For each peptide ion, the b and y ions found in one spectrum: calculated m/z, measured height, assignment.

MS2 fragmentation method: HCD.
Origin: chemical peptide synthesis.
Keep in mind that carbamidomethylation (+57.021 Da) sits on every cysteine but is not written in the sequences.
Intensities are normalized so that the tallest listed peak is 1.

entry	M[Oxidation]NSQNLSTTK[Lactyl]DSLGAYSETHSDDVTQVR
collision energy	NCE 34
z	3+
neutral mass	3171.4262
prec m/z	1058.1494
Peak m/z  rel. int.  Annotation
175.119  1.000  y(1)
262.086  0.931  b(2)
503.294  0.407  y(4)
717.389  0.625  y(6)
919.448  0.622  y(8)
1056.507  0.589  y(9)
1373.629  0.482  y(12)
1664.751  0.750  y(15)

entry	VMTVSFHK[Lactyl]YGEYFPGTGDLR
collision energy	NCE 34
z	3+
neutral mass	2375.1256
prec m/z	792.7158
Peak m/z  rel. int.  Annotation
175.119  0.197  y(1)
231.116  0.087  b(2)
288.203  0.770  y(2)
332.164  0.042  b(3)
358.190  0.210  y(7)(2+)
403.230  0.021  y(3)
431.725  0.017  y(8)(2+)
460.251  0.025  y(4)
561.299  0.049  y(5)
618.321  0.204  y(6)
676.321  0.016  b(11)(2+)
715.373  1.000  y(7)
802.392  0.056  b(7)
856.407  0.030  y(14)(2+)
862.442  0.157  y(8)
1002.508  0.081  b(8)
1025.505  0.098  y(9)
1073.516  0.036  y(18)(2+)
1154.548  0.021  y(10)
1165.571  0.070  b(9)
1211.569  0.091  y(11)
1222.593  0.046  b(10)
1351.635  0.238  b(11)
1374.632  0.102  y(12)
1514.698  0.082  b(12)
1574.749  0.048  y(13)

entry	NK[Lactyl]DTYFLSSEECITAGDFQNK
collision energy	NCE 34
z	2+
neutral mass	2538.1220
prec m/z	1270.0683
Peak m/z  rel. int.  Annotation
147.113  0.191  y(1)
261.156  0.376  y(2)
315.166  1.000  b(2)
389.214  0.179  y(3)
430.193  0.363  b(3)
531.241  0.270  b(4)
536.283  0.453  y(4)
651.310  0.162  y(5)
694.304  0.205  b(5)
708.331  0.686  y(6)
779.368  0.587  y(7)
841.373  0.127  b(6)
880.416  0.651  y(8)
993.500  0.170  y(9)

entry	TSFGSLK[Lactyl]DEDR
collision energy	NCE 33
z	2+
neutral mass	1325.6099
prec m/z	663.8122
Peak m/z  rel. int.  Annotation
175.119  0.261  y(1)
189.087  0.171  b(2)
290.146  0.098  y(2)
367.669  0.025  y(5)(2+)
393.177  0.014  b(4)
397.208  0.019  b(7)(2+)
419.188  0.158  y(3)
424.211  0.039  y(6)(2+)
467.727  0.032  y(7)(2+)
480.209  0.010  b(5)
534.215  0.304  y(4)
569.772  0.057  y(9)(2+)
734.332  0.512  y(5)
847.416  0.313  y(6)
934.448  0.366  y(7)
991.469  1.000  y(8)
1138.537  0.395  y(9)
1225.570  0.050  y(10)

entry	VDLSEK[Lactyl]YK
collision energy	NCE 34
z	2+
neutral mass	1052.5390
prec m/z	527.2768
Peak m/z  rel. int.  Annotation
147.113  0.103  y(1)
215.103  0.525  b(2)
310.176  0.229  y(2)
328.187  0.028  b(3)
415.219  0.007  b(4)
420.229  0.021  y(6)(2+)
510.292  0.378  y(3)
639.335  0.279  y(4)
726.367  1.000  y(5)
839.451  0.833  y(6)
954.478  0.834  y(7)

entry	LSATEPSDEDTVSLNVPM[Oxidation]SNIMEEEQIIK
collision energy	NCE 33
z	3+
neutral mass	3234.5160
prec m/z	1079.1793
Peak m/z  rel. int.  Annotation
147.113  0.837  y(1)
201.123  0.550  b(2)
260.197  0.560  y(2)
373.281  0.351  y(3)
630.382  0.393  y(5)
789.381  0.908  y(13)(2+)
1019.508  0.843  y(8)
1577.755  1.000  y(13)

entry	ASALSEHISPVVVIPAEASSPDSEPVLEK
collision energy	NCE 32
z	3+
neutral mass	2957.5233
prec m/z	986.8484
Peak m/z  rel. int.  Annotation
147.113  0.816  y(1)
230.114  0.009  b(3)
276.155  0.054  y(2)
343.198  0.012  b(4)
389.239  0.063  y(3)
405.211  0.124  b(8)(2+)
448.727  0.019  b(9)(2+)
497.254  0.149  b(10)(2+)
507.261  0.032  y(9)(2+)
546.788  0.108  b(11)(2+)
585.361  0.177  y(5)
596.322  0.096  b(12)(2+)
696.331  0.088  b(7)
714.403  0.006  y(6)
778.378  1.000  y(15)(2+)
801.435  0.065  y(7)
809.415  0.068  b(8)
834.920  0.026  y(16)(2+)
886.483  0.030  b(18)(2+)
896.447  0.189  b(9)
916.462  0.015  y(8)
929.999  0.014  b(19)(2+)
993.500  0.018  b(10)
1013.515  0.278  y(9)
1092.568  0.193  b(11)
1100.547  0.041  y(10)
1187.579  0.097  y(11)
1187.592  0.097  b(24)(2+)
1191.637  0.216  b(12)
1258.616  0.080  y(12)
1290.705  0.127  b(13)
1403.789  0.241  b(14)
1458.696  0.011  y(14)
1555.749  0.255  y(15)
1571.879  0.007  b(16)

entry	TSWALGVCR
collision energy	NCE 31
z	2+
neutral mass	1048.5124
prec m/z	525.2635
Peak m/z  rel. int.  Annotation
175.119  0.364  y(1)
189.087  0.273  b(2)
246.123  0.100  y(4)(2+)
302.665  0.024  y(5)(2+)
335.150  0.067  y(2)
375.166  0.102  b(3)
431.224  0.044  y(7)(2+)
434.218  0.101  y(3)
446.203  0.118  b(4)
491.239  0.840  y(4)
559.287  0.026  b(5)
604.324  1.000  y(5)
616.309  0.010  b(6)
675.361  0.950  y(6)
715.377  0.007  b(7)
861.440  0.434  y(7)
948.472  0.094  y(8)

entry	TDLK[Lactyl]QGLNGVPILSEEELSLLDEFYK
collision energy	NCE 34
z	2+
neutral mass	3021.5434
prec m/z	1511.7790
Peak m/z  rel. int.  Annotation
147.113  0.227  y(1)
217.082  0.258  b(2)
310.176  0.430  y(2)
330.166  0.490  b(3)
457.245  0.493  y(3)
530.282  1.000  b(4)
586.287  0.554  y(4)
658.341  0.333  b(5)
701.314  0.718  y(5)
715.362  0.545  b(6)
814.398  0.770  y(6)
828.446  0.456  b(7)
927.482  0.352  y(7)
942.489  0.331  b(8)
999.511  0.862  b(9)
1014.514  0.959  y(8)
1127.598  0.457  y(9)
1256.641  0.502  y(10)
1601.758  0.348  y(13)
1714.842  0.311  y(14)
1924.979  0.927  y(16)

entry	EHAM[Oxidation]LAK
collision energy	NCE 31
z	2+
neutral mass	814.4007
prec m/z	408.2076
Peak m/z  rel. int.  Annotation
147.113  1.000  y(1)
218.150  0.295  y(2)
243.094  0.033  b(4)(2+)
267.109  0.513  b(2)
331.234  0.161  y(3)
335.155  0.004  b(6)(2+)
338.146  0.150  b(3)
343.686  0.615  y(6)(2+)
478.269  0.153  y(4)
485.181  0.179  b(4)
549.307  0.703  y(5)
598.265  0.165  b(5)
669.302  0.143  b(6)
686.365  0.007  y(6)

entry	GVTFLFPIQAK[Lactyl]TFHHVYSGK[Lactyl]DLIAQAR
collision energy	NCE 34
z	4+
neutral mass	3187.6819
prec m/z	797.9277
Peak m/z  rel. int.  Annotation
157.097  0.570  b(2)
175.119  0.384  y(1)
246.156  0.105  y(2)
258.145  0.656  b(3)
374.215  0.177  y(3)
405.213  0.073  b(4)
445.252  0.996  y(4)
518.297  0.109  b(5)
558.336  0.703  y(5)
647.344  0.137  y(11)(2+)
671.420  0.545  y(6)
765.407  0.152  y(13)(2+)
786.447  0.563  y(7)
833.937  0.068  y(14)(2+)
842.115  0.273  y(21)(3+)
891.138  0.278  y(22)(3+)
957.995  0.224  y(16)(2+)
986.563  0.135  y(8)
1043.584  0.309  y(9)
1058.053  0.416  y(17)(2+)
1093.571  0.695  y(18)(2+)
1130.616  0.494  y(10)
1157.601  0.391  y(19)(2+)
1214.143  0.359  y(20)(2+)
1262.669  0.654  y(21)(2+)
1293.680  1.000  y(11)
1336.203  0.184  y(22)(2+)
1392.745  0.391  y(23)(2+)
1392.748  0.391  y(12)
1529.807  0.346  y(13)
1666.866  0.118  y(14)